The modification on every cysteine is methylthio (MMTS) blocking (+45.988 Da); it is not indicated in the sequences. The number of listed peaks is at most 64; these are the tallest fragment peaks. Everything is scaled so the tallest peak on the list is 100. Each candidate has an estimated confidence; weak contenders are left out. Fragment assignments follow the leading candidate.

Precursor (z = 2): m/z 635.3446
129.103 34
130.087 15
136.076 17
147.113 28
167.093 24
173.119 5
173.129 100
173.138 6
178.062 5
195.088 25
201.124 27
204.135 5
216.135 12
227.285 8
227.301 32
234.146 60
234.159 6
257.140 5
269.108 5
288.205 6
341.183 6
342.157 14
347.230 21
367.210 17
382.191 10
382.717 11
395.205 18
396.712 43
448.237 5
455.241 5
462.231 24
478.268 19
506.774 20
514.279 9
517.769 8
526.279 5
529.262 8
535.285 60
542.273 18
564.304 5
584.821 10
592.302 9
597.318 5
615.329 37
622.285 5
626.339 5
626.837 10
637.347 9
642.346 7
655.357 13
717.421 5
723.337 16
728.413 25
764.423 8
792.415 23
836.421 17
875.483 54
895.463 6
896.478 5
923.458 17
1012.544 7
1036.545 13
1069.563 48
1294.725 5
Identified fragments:
y1	147.11
y2	234.15
y3	347.23
y4	478.27
y5	615.33
y6	728.41
y7	875.48
y8	1012.54
y8 2+	506.77
y9	1069.56
y9 2+	535.29
y10 2+	584.82
b2	201.12
b4	395.21
b5	542.27
b6	655.36
b7	792.42
b7 2+	396.71
b8	923.46
b8 2+	462.23
b9	1036.55
y1-H2O	129.10
y1-NH3	130.09
y2-H2O	216.14
y5-H2O	597.32
y9-H2O 2+	526.28
b6-H2O	637.35
a2	173.13
a4	367.21
a5	514.28
a7	764.42
a8	895.46
parent-H2O 2+	626.34
parent-NH3 2+	626.84
int(GH-CO)	167.09
int(GH)	195.09
int(HM)	269.11
int(GHF)	342.16
int(IHM)	382.19
int(GHFI)	455.24
int(FIHM)	529.26
Peptide candidates:
- TVGHFIHMLSK (0.99)
Modified residues: none | Monoisotopic mass: 1268.6700 Da | Mass error: +3.7 ppm | Share of listed intensity explained: 82% | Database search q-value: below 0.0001 | Observed mass: 1268.675 Da | Order not shown by the fragments: none

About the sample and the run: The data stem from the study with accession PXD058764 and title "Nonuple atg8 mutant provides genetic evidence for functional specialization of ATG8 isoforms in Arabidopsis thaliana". The sample under study is from Arabidopsis thaliana. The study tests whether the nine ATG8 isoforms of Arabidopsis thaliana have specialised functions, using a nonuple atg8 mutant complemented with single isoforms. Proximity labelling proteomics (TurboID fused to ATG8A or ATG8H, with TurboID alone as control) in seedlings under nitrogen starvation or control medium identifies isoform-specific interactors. Experimental condition: strain: Col-0; material: seedlings, 7-day-old; extract: streptavidin pull-down of biotinylated proteins, on-bead trypsin digest. The enzyme used for digestion was trypsin. The mass spectrometer used was Orbitrap Exploris 480, with HCD as the fragmentation method.